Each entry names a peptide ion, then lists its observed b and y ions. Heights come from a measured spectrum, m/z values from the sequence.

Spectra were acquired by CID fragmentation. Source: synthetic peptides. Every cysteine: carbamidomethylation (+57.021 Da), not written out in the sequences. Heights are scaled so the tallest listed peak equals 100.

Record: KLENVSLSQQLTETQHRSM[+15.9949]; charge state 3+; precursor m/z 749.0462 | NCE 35
	mz = 242.186, y = 4.4, id = b2
	mz = 243.140, y = 2.1, id = b4(2+)
	mz = 253.085, y = 3.2, id = y2
	mz = 273.626, y = 1.8, id = y4(2+)
	mz = 336.190, y = 2.5, id = b6(2+)
	mz = 337.656, y = 1.9, id = y5(2+)
	mz = 371.229, y = 9.5, id = b3
	mz = 388.179, y = 7.0, id = y6(2+)
	mz = 409.186, y = 17.5, id = y3
	mz = 436.248, y = 2.4, id = b8(2+)
	mz = 452.701, y = 2.8, id = y7(2+)
	mz = 485.272, y = 3.7, id = b4
	mz = 500.277, y = 4.0, id = b9(2+)
	mz = 503.225, y = 8.5, id = y8(2+)
	mz = 546.245, y = 35.2, id = y4
	mz = 559.767, y = 8.9, id = y9(2+)
	mz = 564.306, y = 10.3, id = b10(2+)
	mz = 584.340, y = 30.8, id = b5
	mz = 620.848, y = 14.2, id = b11(2+)
	mz = 671.372, y = 19.0, id = b6
	mz = 674.304, y = 24.5, id = y5
	mz = 687.825, y = 13.4, id = y11(2+)
	mz = 731.341, y = 38.3, id = y12(2+)
	mz = 735.894, y = 2.9, id = b13(2+)
	mz = 775.352, y = 26.5, id = y6
	mz = 784.456, y = 17.7, id = b7
	mz = 786.417, y = 6.0, id = b14(2+)
	mz = 787.883, y = 17.4, id = y13(2+)
	mz = 831.399, y = 95.8, id = y14(2+)
	mz = 850.447, y = 3.6, id = b15(2+)
	mz = 871.488, y = 13.0, id = b8
	mz = 880.933, y = 23.0, id = y15(2+)
	mz = 904.394, y = 20.1, id = y7
	mz = 918.976, y = 4.7, id = b16(2+)
	mz = 937.955, y = 57.1, id = y16(2+)
	mz = 997.027, y = 18.5, id = b17(2+)
	mz = 999.547, y = 11.6, id = b9
	mz = 1002.476, y = 87.7, id = y17(2+)
	mz = 1005.442, y = 47.8, id = y8
	mz = 1040.543, y = 5.1, id = b18(2+)
	mz = 1059.018, y = 100.0, id = y18(2+)
	mz = 1118.526, y = 10.9, id = y9
	mz = 1127.605, y = 14.9, id = b10
	mz = 1240.690, y = 5.7, id = b11
	mz = 1246.584, y = 3.0, id = y10
	mz = 1341.737, y = 1.9, id = b12
	mz = 1374.643, y = 0.5, id = y11
	mz = 1461.675, y = 1.1, id = y12
	mz = 1470.780, y = 3.5, id = b13

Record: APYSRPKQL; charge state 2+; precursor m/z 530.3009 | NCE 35
	mz = 169.097, y = 3.6, id = b2
	mz = 243.158, y = 7.0, id = y4(2+)
	mz = 260.160, y = 5.5, id = y2
	mz = 288.150, y = 0.1, id = b5(2+)
	mz = 321.208, y = 0.1, id = y5(2+)
	mz = 332.160, y = 3.4, id = b3
	mz = 388.255, y = 1.0, id = y3
	mz = 400.724, y = 5.0, id = b7(2+)
	mz = 419.193, y = 1.6, id = b4
	mz = 446.256, y = 21.5, id = y7(2+)
	mz = 464.754, y = 66.0, id = b8(2+)
	mz = 485.308, y = 23.0, id = y4
	mz = 494.782, y = 100.0, id = y8(2+)
	mz = 575.294, y = 21.2, id = b5
	mz = 641.409, y = 5.6, id = y5
	mz = 672.346, y = 0.8, id = b6
	mz = 728.441, y = 21.3, id = y6
	mz = 800.441, y = 27.8, id = b7
	mz = 891.505, y = 24.2, id = y7
	mz = 928.500, y = 0.4, id = b8
	mz = 988.557, y = 1.3, id = y8

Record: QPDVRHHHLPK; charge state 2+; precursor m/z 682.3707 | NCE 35
	mz = 226.119, y = 3.6, id = b2
	mz = 244.166, y = 29.1, id = y2
	mz = 341.146, y = 12.6, id = b3
	mz = 357.250, y = 12.8, id = y3
	mz = 435.720, y = 2.5, id = b7(2+)
	mz = 494.309, y = 15.8, id = y4
	mz = 512.302, y = 90.6, id = y8(2+)
	mz = 560.792, y = 64.3, id = b9(2+)
	mz = 569.815, y = 100.0, id = y9(2+)
	mz = 596.315, y = 15.7, id = b5
	mz = 618.341, y = 15.8, id = y10(2+)
	mz = 631.367, y = 14.8, id = y5
	mz = 768.426, y = 1.3, id = y6
	mz = 870.433, y = 15.6, id = b7
	mz = 924.527, y = 3.9, id = y7
	mz = 1007.492, y = 8.9, id = b8
	mz = 1023.596, y = 12.9, id = y8
	mz = 1120.576, y = 37.6, id = b9
	mz = 1138.623, y = 8.5, id = y9
	mz = 1235.676, y = 3.6, id = y10

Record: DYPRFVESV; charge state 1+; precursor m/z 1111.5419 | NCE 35
	mz = 334.161, y = 0.1, id = y3
	mz = 376.150, y = 0.1, id = b3
	mz = 433.229, y = 0.1, id = y4
	mz = 532.251, y = 1.1, id = b4
	mz = 580.298, y = 0.2, id = y5
	mz = 679.320, y = 0.3, id = b5
	mz = 736.399, y = 3.0, id = y6
	mz = 778.388, y = 0.7, id = b6
	mz = 833.452, y = 7.6, id = y7
	mz = 907.431, y = 8.1, id = b7
	mz = 994.463, y = 1.5, id = b8
	mz = 996.515, y = 100.0, id = y8

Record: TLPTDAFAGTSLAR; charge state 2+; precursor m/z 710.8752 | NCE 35
	mz = 215.139, y = 0.4, id = b2
	mz = 246.156, y = 0.5, id = y2
	mz = 312.192, y = 0.1, id = b3
	mz = 338.193, y = 0.1, id = y7(2+)
	mz = 359.240, y = 0.8, id = y3
	mz = 411.727, y = 0.1, id = y8(2+)
	mz = 413.239, y = 0.2, id = b4
	mz = 446.272, y = 2.1, id = y4
	mz = 447.246, y = 0.3, id = y9(2+)
	mz = 528.266, y = 0.5, id = b5
	mz = 547.320, y = 1.4, id = y5
	mz = 555.283, y = 0.1, id = y11(2+)
	mz = 599.304, y = 1.4, id = b6
	mz = 604.341, y = 100.0, id = y6
	mz = 660.351, y = 0.6, id = y13(2+)
	mz = 675.378, y = 5.8, id = y7
	mz = 746.372, y = 1.6, id = b7
	mz = 817.409, y = 2.2, id = b8
	mz = 822.447, y = 4.8, id = y8
	mz = 874.430, y = 0.5, id = b9
	mz = 893.484, y = 2.4, id = y9
	mz = 975.478, y = 0.9, id = b10
	mz = 1008.511, y = 1.8, id = y10
	mz = 1062.510, y = 0.5, id = b11
	mz = 1109.559, y = 0.8, id = y11
	mz = 1175.594, y = 0.4, id = b12
	mz = 1206.611, y = 7.7, id = y12
	mz = 1246.631, y = 0.4, id = b13

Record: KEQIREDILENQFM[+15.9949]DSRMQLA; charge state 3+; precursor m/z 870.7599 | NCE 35
	mz = 250.147, y = 1.8, id = b4(2+)
	mz = 258.145, y = 9.8, id = b2
	mz = 328.198, y = 7.2, id = b5(2+)
	mz = 331.198, y = 4.1, id = y3
	mz = 353.189, y = 18.6, id = y6(2+)
	mz = 386.203, y = 15.6, id = b3
	mz = 450.233, y = 13.3, id = b7(2+)
	mz = 462.238, y = 9.7, id = y4
	mz = 484.220, y = 22.0, id = y8(2+)
	mz = 499.287, y = 6.2, id = b4
	mz = 506.775, y = 12.9, id = b8(2+)
	mz = 557.755, y = 21.0, id = y9(2+)
	mz = 563.317, y = 21.2, id = b9(2+)
	mz = 618.339, y = 22.8, id = y5
	mz = 627.838, y = 39.1, id = b10(2+)
	mz = 655.389, y = 32.6, id = b5
	mz = 678.805, y = 12.1, id = y11(2+)
	mz = 705.371, y = 73.5, id = y6
	mz = 743.327, y = 31.2, id = y12(2+)
	mz = 748.889, y = 48.7, id = b12(2+)
	mz = 784.431, y = 41.2, id = b6
	mz = 820.398, y = 71.4, id = y7
	mz = 822.423, y = 78.5, id = b13(2+)
	mz = 856.411, y = 39.5, id = y14(2+)
	mz = 895.941, y = 7.0, id = b14(2+)
	mz = 899.458, y = 22.6, id = b7
	mz = 913.924, y = 19.8, id = y15(2+)
	mz = 953.454, y = 72.2, id = b15(2+)
	mz = 967.434, y = 25.7, id = y8
	mz = 978.445, y = 2.2, id = y16(2+)
	mz = 1012.542, y = 49.4, id = b8
	mz = 1056.496, y = 11.5, id = y17(2+)
	mz = 1114.502, y = 43.5, id = y9
	mz = 1125.626, y = 22.8, id = b9
	mz = 1177.067, y = 28.2, id = y19(2+)
	mz = 1204.570, y = 100.0, id = b19(2+)
	mz = 1241.589, y = 48.3, id = y20(2+)
	mz = 1242.561, y = 27.9, id = y10
	mz = 1254.669, y = 27.8, id = b10
	mz = 1261.112, y = 2.0, id = b20(2+)
	mz = 1356.604, y = 19.7, id = y11
	mz = 1368.712, y = 18.8, id = b11
	mz = 1485.646, y = 3.0, id = y12
	mz = 1496.770, y = 6.2, id = b12
	mz = 1598.730, y = 1.2, id = y13

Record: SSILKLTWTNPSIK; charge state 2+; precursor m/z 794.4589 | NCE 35
	mz = 260.197, y = 2.0, id = y2
	mz = 288.155, y = 9.2, id = b3
	mz = 347.229, y = 2.2, id = y3
	mz = 372.237, y = 0.5, id = b7(2+)
	mz = 401.239, y = 11.4, id = b4
	mz = 423.229, y = 0.4, id = y7(2+)
	mz = 444.282, y = 20.3, id = y4
	mz = 465.276, y = 0.1, id = b8(2+)
	mz = 515.800, y = 0.7, id = b9(2+)
	mz = 529.334, y = 5.5, id = b5
	mz = 530.295, y = 1.3, id = y9(2+)
	mz = 558.325, y = 15.7, id = y5
	mz = 572.822, y = 0.8, id = b10(2+)
	mz = 594.343, y = 12.8, id = y10(2+)
	mz = 621.348, y = 0.8, id = b11(2+)
	mz = 642.419, y = 38.2, id = b6
	mz = 650.885, y = 16.3, id = y11(2+)
	mz = 659.372, y = 30.8, id = y6
	mz = 707.427, y = 8.5, id = y12(2+)
	mz = 721.406, y = 2.3, id = b13(2+)
	mz = 743.466, y = 22.6, id = b7
	mz = 845.452, y = 46.7, id = y7
	mz = 929.545, y = 12.4, id = b8
	mz = 946.499, y = 95.0, id = y8
	mz = 1030.593, y = 8.9, id = b9
	mz = 1059.583, y = 100.0, id = y9
	mz = 1144.636, y = 12.2, id = b10
	mz = 1187.678, y = 29.0, id = y10
	mz = 1241.689, y = 1.2, id = b11
	mz = 1300.762, y = 7.2, id = y11
	mz = 1328.721, y = 2.8, id = b12
	mz = 1413.846, y = 0.7, id = y12
	mz = 1441.805, y = 6.6, id = b13
	mz = 1500.878, y = 0.1, id = y13

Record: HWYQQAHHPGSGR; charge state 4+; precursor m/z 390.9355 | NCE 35
	mz = 116.574, y = 0.1, id = y2(2+)
	mz = 160.090, y = 0.1, id = y3(2+)
	mz = 175.119, y = 1.5, id = y1
	mz = 204.107, y = 0.1, id = y6(3+)
	mz = 232.140, y = 1.1, id = y2
	mz = 237.127, y = 100.0, id = y5(2+)
	mz = 244.108, y = 0.5, id = b3(2+)
	mz = 249.793, y = 1.5, id = y7(3+)
	mz = 273.472, y = 4.8, id = y8(3+)
	mz = 305.656, y = 10.7, id = y6(2+)
	mz = 308.137, y = 13.2, id = b4(2+)
	mz = 316.158, y = 1.4, id = y9(3+)
	mz = 317.812, y = 1.8, id = b7(3+)
	mz = 319.172, y = 10.6, id = y3
	mz = 324.146, y = 9.8, id = b2
	mz = 358.844, y = 2.2, id = y10(3+)
	mz = 363.499, y = 5.7, id = b8(3+)
	mz = 372.167, y = 11.7, id = b5(2+)
	mz = 374.186, y = 43.0, id = y7(2+)
	mz = 376.194, y = 24.7, id = y4
	mz = 395.849, y = 1.1, id = b9(3+)
	mz = 407.685, y = 2.9, id = b6(2+)
	mz = 409.704, y = 30.2, id = y8(2+)
	mz = 413.199, y = 8.5, id = y11(3+)
	mz = 414.857, y = 3.5, id = b10(3+)
	mz = 443.867, y = 0.9, id = b11(3+)
	mz = 462.874, y = 1.7, id = b12(3+)
	mz = 473.247, y = 35.4, id = y5
	mz = 473.734, y = 35.4, id = y9(2+)
	mz = 475.225, y = 24.6, id = y12(3+)
	mz = 476.215, y = 7.7, id = b7(2+)
	mz = 487.209, y = 16.3, id = b3
	mz = 537.763, y = 3.9, id = y10(2+)
	mz = 544.744, y = 65.4, id = b8(2+)
	mz = 593.271, y = 0.5, id = b9(2+)
	mz = 610.306, y = 7.3, id = y6
	mz = 615.267, y = 11.2, id = b4
	mz = 619.295, y = 1.1, id = y11(2+)
	mz = 621.781, y = 0.1, id = b10(2+)
	mz = 712.334, y = 0.1, id = y12(2+)
	mz = 743.326, y = 3.1, id = b5
	mz = 747.365, y = 0.7, id = y7
	mz = 814.363, y = 0.8, id = b6
	mz = 951.422, y = 4.5, id = b7

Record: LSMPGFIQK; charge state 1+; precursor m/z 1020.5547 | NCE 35
	mz = 332.164, y = 0.1, id = b3
	mz = 388.255, y = 5.6, id = y3
	mz = 429.217, y = 0.2, id = b4
	mz = 486.238, y = 0.2, id = b5
	mz = 535.324, y = 3.3, id = y4
	mz = 592.345, y = 3.0, id = y5
	mz = 633.307, y = 2.9, id = b6
	mz = 689.398, y = 100.0, id = y6
	mz = 746.391, y = 4.2, id = b7
	mz = 820.439, y = 21.4, id = y7
	mz = 874.449, y = 4.0, id = b8
	mz = 907.471, y = 3.4, id = y8

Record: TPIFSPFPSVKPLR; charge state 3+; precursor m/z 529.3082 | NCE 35
	mz = 175.119, y = 0.3, id = y1
	mz = 193.132, y = 0.1, id = y3(2+)
	mz = 199.108, y = 4.1, id = b2
	mz = 257.179, y = 0.4, id = y4(2+)
	mz = 288.203, y = 0.1, id = y2
	mz = 306.713, y = 0.4, id = y5(2+)
	mz = 312.192, y = 9.1, id = b3
	mz = 350.229, y = 0.4, id = y6(2+)
	mz = 385.256, y = 4.4, id = y3
	mz = 398.756, y = 10.5, id = y7(2+)
	mz = 459.260, y = 5.9, id = b4
	mz = 472.290, y = 1.7, id = y8(2+)
	mz = 513.351, y = 3.1, id = y4
	mz = 520.816, y = 28.5, id = y9(2+)
	mz = 546.292, y = 2.5, id = b5
	mz = 564.332, y = 37.4, id = y10(2+)
	mz = 601.334, y = 0.1, id = b11(2+)
	mz = 612.419, y = 1.1, id = y5
	mz = 637.866, y = 100.0, id = y11(2+)
	mz = 643.345, y = 0.7, id = b6
	mz = 694.408, y = 61.1, id = y12(2+)
	mz = 699.451, y = 2.3, id = y6
	mz = 706.403, y = 0.2, id = b13(2+)
	mz = 742.935, y = 4.7, id = y13(2+)
	mz = 790.413, y = 2.9, id = b7
	mz = 796.504, y = 6.7, id = y7
	mz = 887.466, y = 0.1, id = b8
	mz = 943.572, y = 0.4, id = y8
	mz = 974.498, y = 0.3, id = b9
	mz = 1040.625, y = 0.8, id = y9
	mz = 1073.567, y = 0.6, id = b10
	mz = 1127.657, y = 0.2, id = y10
	mz = 1274.726, y = 0.1, id = y11

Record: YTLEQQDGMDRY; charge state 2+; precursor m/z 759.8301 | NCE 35
	mz = 265.118, y = 10.1, id = b2
	mz = 338.182, y = 26.9, id = y2
	mz = 378.202, y = 2.9, id = b3
	mz = 453.209, y = 29.4, id = y3
	mz = 507.245, y = 37.0, id = b4
	mz = 571.233, y = 3.7, id = y9(2+)
	mz = 584.250, y = 12.9, id = y4
	mz = 627.775, y = 70.7, id = y10(2+)
	mz = 635.304, y = 16.8, id = b5
	mz = 641.271, y = 100.0, id = y5
	mz = 669.293, y = 68.2, id = b11(2+)
	mz = 678.298, y = 21.6, id = y11(2+)
	mz = 763.362, y = 1.1, id = b6
	mz = 878.389, y = 27.9, id = b7
	mz = 884.357, y = 59.3, id = y7
	mz = 935.411, y = 4.4, id = b8
	mz = 1012.415, y = 82.6, id = y8
	mz = 1066.451, y = 12.1, id = b9
	mz = 1141.458, y = 53.8, id = y9
	mz = 1181.478, y = 11.1, id = b10
	mz = 1254.542, y = 35.8, id = y10
	mz = 1355.590, y = 1.7, id = y11